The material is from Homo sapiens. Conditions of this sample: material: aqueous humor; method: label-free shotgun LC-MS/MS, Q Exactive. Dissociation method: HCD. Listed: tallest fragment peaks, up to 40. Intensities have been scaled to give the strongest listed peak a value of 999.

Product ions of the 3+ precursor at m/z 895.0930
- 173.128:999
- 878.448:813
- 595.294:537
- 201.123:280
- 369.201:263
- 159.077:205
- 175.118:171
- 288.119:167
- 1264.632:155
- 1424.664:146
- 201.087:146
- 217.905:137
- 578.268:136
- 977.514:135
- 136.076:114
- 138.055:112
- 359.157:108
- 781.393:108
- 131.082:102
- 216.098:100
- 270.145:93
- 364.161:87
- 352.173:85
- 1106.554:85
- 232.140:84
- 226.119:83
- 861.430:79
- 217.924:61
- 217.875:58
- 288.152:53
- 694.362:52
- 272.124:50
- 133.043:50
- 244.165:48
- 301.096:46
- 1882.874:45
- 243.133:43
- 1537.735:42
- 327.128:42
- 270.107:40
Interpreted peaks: 175.118 -> y1; 232.140 -> y2; 369.201 -> y3; 595.294 -> y5; 694.362 -> y6; 781.393 -> y7; 878.448 -> y8; 977.514 -> y9; 1106.554 -> y10; 1264.632 -> y12; 1424.664 -> y13; 1537.735 -> y14; 201.123 -> b2; 288.152 -> b3; 352.173 -> y3-NH3; 578.268 -> y5-NH3; 861.430 -> y8-NH3; 270.145 -> b3-H2O; 173.128 -> a2; 131.082 -> int. SA-CO; 159.077 -> int. SA; 201.087 -> int. AE; 216.098 -> int. SQ; 243.133 -> int. LE; 270.107 -> int. SAE-H2O; 272.124 -> int. AEA; 288.119 -> int. SAE; 359.157 -> int. SAEA; 364.161 -> int. PEH; 133.043 -> imm(C(cam))
Peptide candidates:
- TVSAEALESQELC(cam)GTEVPSVPEHGR via the M+1 peak (0.90)
Elemental formula: C111H180N32O43S; Share of listed intensity explained: 88%; Backbone bonds with an ion: 14 of 24; Protein: Alpha-2-macroglobulin (A2M, P01023); Taxon: Homo sapiens; Observed mass: 2682.257 Da (M+1 peak); Residues the ladder does not order: T1-V2, A4-E11, G14-T15, P21-E22